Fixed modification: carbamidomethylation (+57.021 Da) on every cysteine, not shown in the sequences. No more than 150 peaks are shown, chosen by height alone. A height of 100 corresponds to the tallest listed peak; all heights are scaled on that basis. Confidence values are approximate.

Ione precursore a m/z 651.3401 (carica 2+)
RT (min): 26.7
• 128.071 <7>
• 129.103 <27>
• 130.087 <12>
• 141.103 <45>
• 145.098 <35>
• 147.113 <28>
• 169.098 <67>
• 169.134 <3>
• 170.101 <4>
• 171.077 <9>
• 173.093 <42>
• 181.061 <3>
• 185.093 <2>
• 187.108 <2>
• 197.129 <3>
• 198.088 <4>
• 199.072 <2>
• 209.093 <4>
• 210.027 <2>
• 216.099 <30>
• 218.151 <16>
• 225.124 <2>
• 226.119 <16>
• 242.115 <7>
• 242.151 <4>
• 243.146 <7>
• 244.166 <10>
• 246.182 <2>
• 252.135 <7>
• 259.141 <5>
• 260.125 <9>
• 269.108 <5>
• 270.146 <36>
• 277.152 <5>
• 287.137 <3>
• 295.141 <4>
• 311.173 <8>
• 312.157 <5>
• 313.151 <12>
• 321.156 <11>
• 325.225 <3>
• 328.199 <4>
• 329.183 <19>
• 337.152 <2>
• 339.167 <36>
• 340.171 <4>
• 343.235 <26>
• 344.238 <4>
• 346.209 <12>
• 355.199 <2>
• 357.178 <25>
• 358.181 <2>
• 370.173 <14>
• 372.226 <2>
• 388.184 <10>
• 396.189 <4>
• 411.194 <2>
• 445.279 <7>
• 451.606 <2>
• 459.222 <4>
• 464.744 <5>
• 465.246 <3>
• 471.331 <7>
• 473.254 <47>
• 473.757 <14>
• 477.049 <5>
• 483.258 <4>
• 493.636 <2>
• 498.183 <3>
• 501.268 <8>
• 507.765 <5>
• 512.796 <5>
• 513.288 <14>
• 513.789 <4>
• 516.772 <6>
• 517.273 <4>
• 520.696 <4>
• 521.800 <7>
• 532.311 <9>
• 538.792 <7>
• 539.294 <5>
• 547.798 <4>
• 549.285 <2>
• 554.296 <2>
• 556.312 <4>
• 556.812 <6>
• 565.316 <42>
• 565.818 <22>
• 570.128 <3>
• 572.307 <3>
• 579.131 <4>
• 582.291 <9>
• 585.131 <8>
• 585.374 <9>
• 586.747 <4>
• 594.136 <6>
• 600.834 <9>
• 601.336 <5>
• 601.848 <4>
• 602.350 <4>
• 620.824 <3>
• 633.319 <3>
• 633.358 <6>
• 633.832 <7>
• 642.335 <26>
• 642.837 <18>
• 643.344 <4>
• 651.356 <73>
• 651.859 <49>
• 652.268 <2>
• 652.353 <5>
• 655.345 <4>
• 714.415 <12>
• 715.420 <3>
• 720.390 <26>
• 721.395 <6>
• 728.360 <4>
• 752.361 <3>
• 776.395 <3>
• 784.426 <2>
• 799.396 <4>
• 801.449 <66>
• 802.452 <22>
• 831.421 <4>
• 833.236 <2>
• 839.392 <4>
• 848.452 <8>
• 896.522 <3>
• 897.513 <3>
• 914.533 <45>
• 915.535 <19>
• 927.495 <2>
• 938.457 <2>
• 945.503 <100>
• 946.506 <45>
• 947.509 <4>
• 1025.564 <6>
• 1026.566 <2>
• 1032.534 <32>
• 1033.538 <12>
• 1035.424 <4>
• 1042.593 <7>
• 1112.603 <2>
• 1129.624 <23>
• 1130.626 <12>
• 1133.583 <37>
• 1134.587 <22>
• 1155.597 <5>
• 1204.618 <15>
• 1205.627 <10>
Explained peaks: 147.113 -> y1+; 218.151 -> y2+; 346.209 -> y3+; 445.279 -> y4+; 532.311 -> y5+; 633.358 -> y6+; 720.390 -> y7+; 848.452 -> y8+; 945.503 -> y9+; 473.254 -> y9++; 1032.534 -> y10+; 516.772 -> y10++; 1133.583 -> y11+; 1204.618 -> y12+; 169.098 -> b2+; 270.146 -> b3+; 357.178 -> b4+; 582.291 -> b6+; 129.103 -> y1-H2O+; 130.087 -> y1-NH3+; 328.199 -> y3-H2O+; 329.183 -> y3-NH3+; 831.421 -> y8-NH3+; 927.495 -> y9-H2O+; 464.744 -> y9-NH3++; 507.765 -> y10-H2O++; 252.135 -> b3-H2O+; 339.167 -> b4-H2O+; 752.361 -> b8-H2O+; 839.392 -> b9-H2O+; 938.457 -> b10-H2O+; 141.103 -> a2+; 242.151 -> a3+; 554.296 -> a6+; 642.335 -> precursor-H2O++; 145.098 -> int AT-CO; 173.093 -> int AT; 185.093 -> int SP; 187.108 -> int SV; 198.088 -> int QS-H2O; 216.099 -> int QS; 226.119 -> int PQ; 242.115 -> int ATS-H2O; 260.125 -> int ATS; 295.141 -> int SPQ-H2O; 313.151 -> int SPQ; 170.101 -> b2+ iso1; 340.171 -> b4-H2O+ iso1; 358.181 -> b4+ iso1; 465.246 -> y9-NH3++ iso1; 473.757 -> y9++ iso1; 517.273 -> y10++ iso1; 642.837 -> precursor-H2O++ iso1; 643.344 -> precursor-H2O++ iso2; 721.395 -> y7+ iso1; 946.506 -> y9+ iso1; 947.509 -> y9+ iso2; 1033.538 -> y10+ iso1; 1134.587 -> y11+ iso1; 1205.627 -> y12+ iso1
Candidates:
1. PATSPQSTSVQAK (confident)
Mods: none; Elemental formula: C54H92N16O21; Calculated monoisotopic mass: 1300.6623 Da; Share of listed intensity explained: 56%; Bonds covered: 12 of 12; Protein: Treacle protein (TCOF1, Q13428); Location: 1108-1120; Protein's organism: Homo sapiens; Order not shown by the fragments: none

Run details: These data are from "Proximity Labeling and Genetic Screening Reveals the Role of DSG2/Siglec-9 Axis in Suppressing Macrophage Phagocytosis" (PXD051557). This sample is of Homo sapiens origin. Conditions of this sample: strain: A375 melanoma cell line; material: cells; extract: streptavidin enrichment of biotinylated proteins. Enzyme: trypsin. Acquisition details: instrument Q Exactive, fragmentation HCD.